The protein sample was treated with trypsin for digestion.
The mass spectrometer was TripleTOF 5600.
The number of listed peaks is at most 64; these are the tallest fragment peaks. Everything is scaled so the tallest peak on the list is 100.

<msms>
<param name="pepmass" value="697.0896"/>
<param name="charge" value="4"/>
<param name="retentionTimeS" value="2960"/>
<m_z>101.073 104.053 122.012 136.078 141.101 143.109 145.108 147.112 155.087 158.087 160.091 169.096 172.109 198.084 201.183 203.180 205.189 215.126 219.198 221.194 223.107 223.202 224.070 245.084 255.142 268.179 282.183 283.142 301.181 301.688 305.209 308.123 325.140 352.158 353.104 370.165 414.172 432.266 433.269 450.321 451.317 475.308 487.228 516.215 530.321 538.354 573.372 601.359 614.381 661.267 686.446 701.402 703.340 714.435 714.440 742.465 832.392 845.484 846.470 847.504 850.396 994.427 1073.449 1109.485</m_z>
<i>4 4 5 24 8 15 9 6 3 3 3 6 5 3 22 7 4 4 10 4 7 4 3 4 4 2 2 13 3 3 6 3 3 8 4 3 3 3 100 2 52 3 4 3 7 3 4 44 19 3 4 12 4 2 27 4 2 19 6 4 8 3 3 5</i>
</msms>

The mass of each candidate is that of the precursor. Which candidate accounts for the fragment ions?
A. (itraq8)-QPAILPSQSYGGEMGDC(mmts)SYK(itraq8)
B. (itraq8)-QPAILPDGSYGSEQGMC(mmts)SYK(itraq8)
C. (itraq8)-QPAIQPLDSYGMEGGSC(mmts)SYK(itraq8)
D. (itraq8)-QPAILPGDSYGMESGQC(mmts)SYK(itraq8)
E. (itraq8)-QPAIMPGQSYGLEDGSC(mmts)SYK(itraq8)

Result: E, (itraq8)-QPAIMPGQSYGLEDGSC(mmts)SYK(itraq8). Totals of matched b and y ions: 8 for A, 8 for B, 8 for C, 8 for D and 10 for E.

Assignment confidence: very high
Peak identities: 433.27 is b1; 451.32 is y1; 601.36 is b3; 714.44 is b4; 136.08 is imm. Y; 845.48 is b5; 614.38 is y2; 701.40 is y3; 850.40 is y4; 141.10 is PA-28 internal; 530.32 is b2; 305.21 is cleaved tag; 169.10 is PA internal; 1109.49 is y7; 573.37 is a3; 104.05 is imm. M; 686.45 is a4; 308.12 is SYG internal; 832.39 is y4-18